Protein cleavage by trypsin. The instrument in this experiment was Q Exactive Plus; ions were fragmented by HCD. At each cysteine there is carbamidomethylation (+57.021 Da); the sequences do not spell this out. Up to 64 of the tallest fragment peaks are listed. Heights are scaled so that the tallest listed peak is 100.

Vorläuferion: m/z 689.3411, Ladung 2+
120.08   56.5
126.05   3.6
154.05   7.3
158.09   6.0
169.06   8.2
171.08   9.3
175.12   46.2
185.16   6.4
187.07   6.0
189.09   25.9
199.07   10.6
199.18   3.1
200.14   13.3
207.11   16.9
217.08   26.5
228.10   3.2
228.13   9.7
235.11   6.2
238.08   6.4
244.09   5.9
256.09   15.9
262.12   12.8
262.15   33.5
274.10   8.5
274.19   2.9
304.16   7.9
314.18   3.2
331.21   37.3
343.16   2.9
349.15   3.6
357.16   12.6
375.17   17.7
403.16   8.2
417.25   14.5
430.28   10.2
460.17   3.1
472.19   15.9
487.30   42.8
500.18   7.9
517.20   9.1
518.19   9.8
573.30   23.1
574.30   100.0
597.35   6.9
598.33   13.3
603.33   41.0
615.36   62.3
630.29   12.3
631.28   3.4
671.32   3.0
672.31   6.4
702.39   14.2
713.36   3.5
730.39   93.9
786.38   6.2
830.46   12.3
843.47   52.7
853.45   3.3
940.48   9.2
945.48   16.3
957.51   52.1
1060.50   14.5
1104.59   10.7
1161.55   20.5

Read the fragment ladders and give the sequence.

The uncharged mass of the precursor at m/z 689.3411 (2+) is 1376.668 Da.

y ions in order from the C-terminus, measured from water plus a proton (19.018):
y1 175.12: +156.10 = R
y2 274.19: +99.07 = V
y3 331.21: +57.02 = G
y4 430.28: +99.07 = V
y5 487.30: +57.02 = G
y6 615.36: +128.06 = Q
y7 730.39: +115.03 = D
y8 843.47: +113.08 = L/I
y9 957.51: +114.04 = N
y10 1104.59: +147.08 = F
The gap from the last y ion to the whole peptide (MH+) is 273.08, which corresponds to residues left unassigned

b fragments, read from the N-terminus, starting with one proton (1.007):
b 187.07: +186.06 = maybe W, or A + D, or E + G; order not shown
b 274.10: +87.03 = S

Reading, N- to C-terminus: <186.06>SFNLDQGVGVR (unresolved stretches are given as masses). Read L as L or I.

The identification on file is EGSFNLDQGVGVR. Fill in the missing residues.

186.06 = EG (calculated 186.064)
The peptide's calculated mass is 1376.668 Da.

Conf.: very high
Annotated peaks: F immonium at 120.08 | y1-NH3 at 158.09 | b2-H2O at 169.06 | y1 at 175.12 | b2 at 187.07 | internal NL-CO at 200.14 | internal SF-CO at 207.11 | internal NL at 228.13 | internal SF at 235.11 | internal DQ at 244.09 | b3-H2O at 256.09 | internal FN at 262.12 | b3 at 274.10 | y2 at 274.19 | y3-NH3 at 314.18 | y3 at 331.21 | internal NLD at 343.16 | internal SFN at 349.15 | b4-H2O at 403.16 | y4 at 430.28 | y5 at 487.30 | b5-H2O at 517.20 | b5-NH3 at 518.19 | y6-NH3 at 598.33 | y6 at 615.36 | b6-H2O at 630.29 | y7-NH3 at 713.36 | y7 at 730.39 | y8 at 843.47 | y9-NH3 at 940.48 | y9 at 957.51 | y10 at 1104.59